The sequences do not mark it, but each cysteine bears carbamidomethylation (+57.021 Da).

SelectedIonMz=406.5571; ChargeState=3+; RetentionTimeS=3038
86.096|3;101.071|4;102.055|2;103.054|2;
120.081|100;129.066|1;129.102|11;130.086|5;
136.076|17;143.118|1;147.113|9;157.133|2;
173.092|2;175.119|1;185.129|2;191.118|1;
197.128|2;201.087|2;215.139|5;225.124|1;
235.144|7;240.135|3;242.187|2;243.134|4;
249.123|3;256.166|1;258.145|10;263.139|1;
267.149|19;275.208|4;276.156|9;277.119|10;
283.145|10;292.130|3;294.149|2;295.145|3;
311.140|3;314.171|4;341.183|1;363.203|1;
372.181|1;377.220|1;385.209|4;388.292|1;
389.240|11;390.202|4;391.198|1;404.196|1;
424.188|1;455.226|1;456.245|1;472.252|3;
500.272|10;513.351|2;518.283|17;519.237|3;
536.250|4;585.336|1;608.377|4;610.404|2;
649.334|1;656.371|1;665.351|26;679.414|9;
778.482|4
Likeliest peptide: AEIALALNQM(ox)K
Posterior probability: 0.90
Formula: C52H92N14O17S
Explained intensity: 18%
Protein: ATP synthase subunit b', chloroplastic (KIW84_020201, A0A9D5B718)
Position in protein: 199-209
Fragment annotation: 147.113 (y1), 294.149 (y2), 536.250 (y4), 649.334 (y5), 201.087 (b2), 314.171 (b3), 385.209 (b4), 129.102 (y1-H2O), 130.086 (y1-NH3), 277.119 (y2-NH3), 404.196 (y3-H2O), 472.252 (y4-CH4SO), 585.336 (y5-CH4SO), 656.371 (y6-CH4SO), 173.092 (a2), 86.096 (immonium L/I), 101.071 (immonium Q), 102.055 (immonium E)
Probably mixed in: GAFYVAGYIKK (3+, m/z 406.23): 129.066 (b2), 275.208 (y2), 388.292 (y3), 608.377 (y5), 679.414 (y6), 778.482 (y7)

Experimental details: The sample was taken from Lathyrus oleraceus. Sample conditions: material: chloroplast membrane fraction; extract: sucrose gradient membrane fraction, in-gel tryptic digest. The peptides come from proteins digested with trypsin. The mass spectrometer was Orbitrap Eclipse.